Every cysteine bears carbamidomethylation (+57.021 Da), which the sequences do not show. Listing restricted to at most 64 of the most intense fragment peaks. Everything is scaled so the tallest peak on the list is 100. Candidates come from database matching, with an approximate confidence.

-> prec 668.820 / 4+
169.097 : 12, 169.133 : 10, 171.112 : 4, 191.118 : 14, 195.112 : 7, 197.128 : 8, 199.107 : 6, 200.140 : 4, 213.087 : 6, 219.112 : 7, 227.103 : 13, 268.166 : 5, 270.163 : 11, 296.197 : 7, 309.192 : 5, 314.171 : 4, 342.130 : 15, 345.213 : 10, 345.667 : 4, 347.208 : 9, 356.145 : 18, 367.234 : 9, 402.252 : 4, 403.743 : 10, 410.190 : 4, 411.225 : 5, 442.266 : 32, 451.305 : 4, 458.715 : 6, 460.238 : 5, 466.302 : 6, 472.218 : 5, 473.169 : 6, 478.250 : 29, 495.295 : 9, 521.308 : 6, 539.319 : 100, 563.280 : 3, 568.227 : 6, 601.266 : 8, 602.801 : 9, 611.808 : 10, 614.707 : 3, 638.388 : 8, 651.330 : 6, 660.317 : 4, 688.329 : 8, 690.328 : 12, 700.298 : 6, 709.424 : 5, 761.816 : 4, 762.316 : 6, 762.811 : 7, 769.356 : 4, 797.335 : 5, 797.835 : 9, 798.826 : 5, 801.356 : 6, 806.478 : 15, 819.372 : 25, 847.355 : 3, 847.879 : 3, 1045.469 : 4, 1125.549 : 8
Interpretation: FAKMPDEPEEPVVAVSSPAVPPPTK and an iron(III) ion in place of three protons (+52.911 Da), position not fixed by the fragments
P(correct): 90%
From protein: Bromodomain-containing protein 4 (BRD4, O60885)
Position in protein: 454-478
Species: Homo sapiens
Precursor neutral mass: 2671.251 Da
Interpreted peaks: y5 at 539.32, y4 at 442.27, b4 at 478.25, b7 at 819.37, internal-EPE at 356.15, internal-PDE at 342.13, y8 at 806.48, a2 at 191.12, internal-EP at 227.10, b6 at 690.33, internal-PA at 169.10, y5 2+ at 270.16, y3 at 345.21, y8 2+ at 403.74, internal-PV-CO at 169.13, internal-PVVA at 367.23, b14 2+ 13C at 797.84, b3 at 347.21, y6 at 638.39, internal-PV at 197.13, b2 at 219.11, b13 2+ 13C2 at 762.81, internal-PVV at 296.20, internal-PP at 195.11, b8 2+ at 458.72, b13 2+ 13C at 762.32, y5-H2O at 521.31, internal-PDEPE at 568.23, internal-PT at 199.11, internal-PD at 213.09, b7-H2O at 801.36, internal-MPDE at 473.17, internal-PVVAV at 466.30, b4-H2O at 460.24, b14 2+ at 797.34, internal-PAV at 268.17, y7 at 709.42, b9 at 1045.47, b6 2+ at 345.67, b13 2+ at 761.82, internal-AK at 200.14, internal-VA at 171.11, b7 2+ at 410.19

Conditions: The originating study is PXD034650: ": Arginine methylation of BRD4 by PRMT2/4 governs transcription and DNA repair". Species sampled: Homo sapiens. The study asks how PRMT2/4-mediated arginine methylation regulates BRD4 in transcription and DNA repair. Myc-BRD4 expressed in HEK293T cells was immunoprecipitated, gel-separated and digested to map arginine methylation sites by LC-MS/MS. Experimental condition: strain: HEK293T; material: Myc-BRD4 immunoprecipitate gel band; genotype: overexpression of Myc-BRD4. The sample was digested using trypsin. Spectra were acquired by HCD fragmentation; the instrument was Orbitrap Fusion Lumos.